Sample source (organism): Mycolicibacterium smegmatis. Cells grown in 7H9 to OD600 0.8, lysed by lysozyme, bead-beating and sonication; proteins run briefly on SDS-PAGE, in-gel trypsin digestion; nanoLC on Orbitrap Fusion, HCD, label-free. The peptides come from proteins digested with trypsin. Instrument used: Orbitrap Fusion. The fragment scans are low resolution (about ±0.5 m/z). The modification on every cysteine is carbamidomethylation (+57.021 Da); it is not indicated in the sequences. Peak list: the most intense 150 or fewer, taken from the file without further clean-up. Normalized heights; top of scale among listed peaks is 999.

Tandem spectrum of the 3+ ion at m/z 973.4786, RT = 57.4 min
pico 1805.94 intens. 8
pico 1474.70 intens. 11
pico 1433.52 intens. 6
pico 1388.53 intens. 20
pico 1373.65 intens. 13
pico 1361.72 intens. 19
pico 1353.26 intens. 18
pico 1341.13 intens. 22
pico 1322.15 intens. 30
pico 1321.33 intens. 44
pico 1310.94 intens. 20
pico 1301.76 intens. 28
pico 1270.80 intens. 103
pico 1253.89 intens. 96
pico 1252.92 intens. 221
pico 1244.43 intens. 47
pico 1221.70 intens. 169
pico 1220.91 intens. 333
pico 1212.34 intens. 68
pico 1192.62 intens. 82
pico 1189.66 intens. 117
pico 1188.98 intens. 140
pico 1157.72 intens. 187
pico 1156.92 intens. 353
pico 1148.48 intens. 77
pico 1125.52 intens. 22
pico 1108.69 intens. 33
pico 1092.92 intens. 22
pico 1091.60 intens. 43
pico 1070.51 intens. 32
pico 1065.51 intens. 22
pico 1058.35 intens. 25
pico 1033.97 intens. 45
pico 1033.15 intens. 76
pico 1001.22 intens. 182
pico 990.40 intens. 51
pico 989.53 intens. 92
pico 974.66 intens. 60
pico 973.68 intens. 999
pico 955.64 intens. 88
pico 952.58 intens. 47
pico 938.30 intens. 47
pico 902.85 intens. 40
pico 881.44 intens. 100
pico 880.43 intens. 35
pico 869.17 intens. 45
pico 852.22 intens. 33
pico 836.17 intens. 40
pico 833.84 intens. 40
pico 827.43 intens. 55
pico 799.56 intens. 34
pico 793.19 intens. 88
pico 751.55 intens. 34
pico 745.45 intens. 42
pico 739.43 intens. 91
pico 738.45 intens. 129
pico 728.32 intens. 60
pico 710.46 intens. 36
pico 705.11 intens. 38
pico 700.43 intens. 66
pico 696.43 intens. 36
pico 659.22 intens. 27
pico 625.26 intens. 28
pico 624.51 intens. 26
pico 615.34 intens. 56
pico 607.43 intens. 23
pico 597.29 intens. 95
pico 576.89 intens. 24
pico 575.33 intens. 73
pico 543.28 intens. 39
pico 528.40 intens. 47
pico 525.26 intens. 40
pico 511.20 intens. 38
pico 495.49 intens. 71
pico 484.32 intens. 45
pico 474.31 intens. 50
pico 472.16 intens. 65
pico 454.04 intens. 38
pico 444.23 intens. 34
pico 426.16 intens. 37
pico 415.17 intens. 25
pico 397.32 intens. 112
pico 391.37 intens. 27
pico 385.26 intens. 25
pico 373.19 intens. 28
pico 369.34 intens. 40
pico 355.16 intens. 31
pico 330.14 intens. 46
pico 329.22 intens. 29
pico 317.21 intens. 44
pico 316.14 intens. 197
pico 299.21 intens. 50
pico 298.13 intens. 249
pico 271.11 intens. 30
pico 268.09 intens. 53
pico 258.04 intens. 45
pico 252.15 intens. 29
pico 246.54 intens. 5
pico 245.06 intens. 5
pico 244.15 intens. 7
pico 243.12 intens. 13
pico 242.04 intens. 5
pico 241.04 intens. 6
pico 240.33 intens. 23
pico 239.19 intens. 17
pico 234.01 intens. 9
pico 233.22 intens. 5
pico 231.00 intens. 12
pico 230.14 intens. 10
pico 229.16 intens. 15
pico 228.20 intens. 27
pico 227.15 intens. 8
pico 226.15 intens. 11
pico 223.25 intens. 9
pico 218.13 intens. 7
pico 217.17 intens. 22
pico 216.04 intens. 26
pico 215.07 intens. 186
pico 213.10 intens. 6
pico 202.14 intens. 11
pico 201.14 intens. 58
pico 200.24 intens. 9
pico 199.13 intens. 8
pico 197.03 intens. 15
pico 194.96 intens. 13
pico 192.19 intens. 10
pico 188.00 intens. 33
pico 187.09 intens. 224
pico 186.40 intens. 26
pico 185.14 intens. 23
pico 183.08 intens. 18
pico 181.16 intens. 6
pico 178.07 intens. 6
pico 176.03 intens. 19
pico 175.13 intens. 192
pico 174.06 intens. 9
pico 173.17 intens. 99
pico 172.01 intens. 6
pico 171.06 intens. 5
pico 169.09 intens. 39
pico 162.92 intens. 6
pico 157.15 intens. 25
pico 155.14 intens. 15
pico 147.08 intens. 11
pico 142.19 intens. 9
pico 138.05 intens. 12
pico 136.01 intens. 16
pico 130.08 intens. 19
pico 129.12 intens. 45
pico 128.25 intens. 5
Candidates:
1) DVTVGAPVDM[Oxidation]RPFAVVSGDHNPIHTDR, probability 99%
Elemental formula: C125H196N38O41S | Calculated monoisotopic mass: 2917.4141 Da | Intensity explained: 28% | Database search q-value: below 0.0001 | Protein match: Fatty acid synthase (MSMEI_4637, I7GCU8) | Position in protein: 1227-1253 | Organism: Mycolicibacterium smegmatis | Precursor neutral mass: 2917.414 Da
Peak identities:
* 175.13 = y_1
* 528.40 = y_4
* 738.45 = y_6
* 989.53 = y_8
* 495.49 = y_8 2+
* 881.44 = y_16 2+
* 1033.15 = y_18 2+
* 1188.98 = y_21 2+
* 1252.92 = y_23 2+
* 215.07 = b_2
* 316.14 = b_3
* 415.17 = b_4
* 472.16 = b_5
* 543.28 = b_6
* 836.17 = b_16 2+
* 157.15 = y_1-H2O
* 373.19 = y_3-H2O
* 197.03 = b_2-H2O
* 298.13 = b_3-H2O
* 397.32 = b_4-H2O
* 525.26 = b_6-H2O
* 187.09 = a_2
* 444.23 = a_5
* 990.40 = y_8 isotope